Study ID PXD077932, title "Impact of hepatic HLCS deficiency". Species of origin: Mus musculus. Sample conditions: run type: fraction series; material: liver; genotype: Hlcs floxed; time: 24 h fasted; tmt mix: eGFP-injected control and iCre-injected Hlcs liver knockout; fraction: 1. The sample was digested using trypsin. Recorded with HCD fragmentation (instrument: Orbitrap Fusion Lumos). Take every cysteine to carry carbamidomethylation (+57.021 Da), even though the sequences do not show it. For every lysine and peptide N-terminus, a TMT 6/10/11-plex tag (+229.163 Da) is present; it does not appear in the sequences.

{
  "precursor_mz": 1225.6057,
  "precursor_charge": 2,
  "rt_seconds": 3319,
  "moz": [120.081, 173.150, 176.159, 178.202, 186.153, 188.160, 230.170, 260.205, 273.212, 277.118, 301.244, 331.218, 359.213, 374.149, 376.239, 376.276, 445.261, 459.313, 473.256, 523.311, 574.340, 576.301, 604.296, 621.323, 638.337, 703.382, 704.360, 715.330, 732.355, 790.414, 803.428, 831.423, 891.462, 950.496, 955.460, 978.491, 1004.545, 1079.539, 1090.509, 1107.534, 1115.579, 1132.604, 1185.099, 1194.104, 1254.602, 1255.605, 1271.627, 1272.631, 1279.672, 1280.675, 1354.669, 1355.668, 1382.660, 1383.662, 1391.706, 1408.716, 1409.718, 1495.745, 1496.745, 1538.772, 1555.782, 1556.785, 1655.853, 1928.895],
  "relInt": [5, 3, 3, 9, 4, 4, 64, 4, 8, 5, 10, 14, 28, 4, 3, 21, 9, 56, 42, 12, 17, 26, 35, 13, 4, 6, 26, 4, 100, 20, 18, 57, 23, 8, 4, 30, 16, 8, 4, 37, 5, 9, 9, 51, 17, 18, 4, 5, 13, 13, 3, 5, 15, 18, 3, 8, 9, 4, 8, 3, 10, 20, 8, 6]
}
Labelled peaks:
  376.28 y1
  523.31 y2
  638.34 y3
  955.46 y6
  359.21 b1
  473.26 b2
  604.30 b3
  732.36 b4
  831.42 b5
  978.49 b6
  1107.53 b7
  1254.60 b8
  1382.66 b9
  1495.75 b10
  459.31 y2-CH4SO
  574.34 y3-CH4SO
  703.38 y4-CH4SO
  790.41 y5-CH4SO
  891.46 y6-CH4SO
  1004.55 y7-CH4SO
  1132.60 y8-CH4SO
  1279.67 y9-CH4SO
  1408.72 y10-CH4SO
  1555.78 y11-CH4SO
  715.33 b4-NH3
  1090.51 b7-NH3
  331.22 a1
  445.26 a2
  576.30 a3
  704.36 a4
  803.43 a5
  950.50 a6
  1079.54 a7
  1354.67 a9
  277.12 FE internal
  374.15 NMQ internal
  120.08 Imm-F
  230.17 tag ion
  1255.61 b8 13C
  1280.68 y9-CH4SO 13C
  1355.67 a9 13C
  1383.66 b9 13C
  1409.72 y10-CH4SO 13C
Leading candidate: ENMQVFEFQLTSEDM(+15.99)K [very high, 99%]
Mods: oxidation on M15; Chemical formula: C101[13C]8H170N22[15N]2O35S2; Monoisotopic mass: 2449.1911 Da; Error: +2.3 ppm; Explained intensity: 82%; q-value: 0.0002; Observed mass: 2449.197 Da; Order taken from the database: T11-E13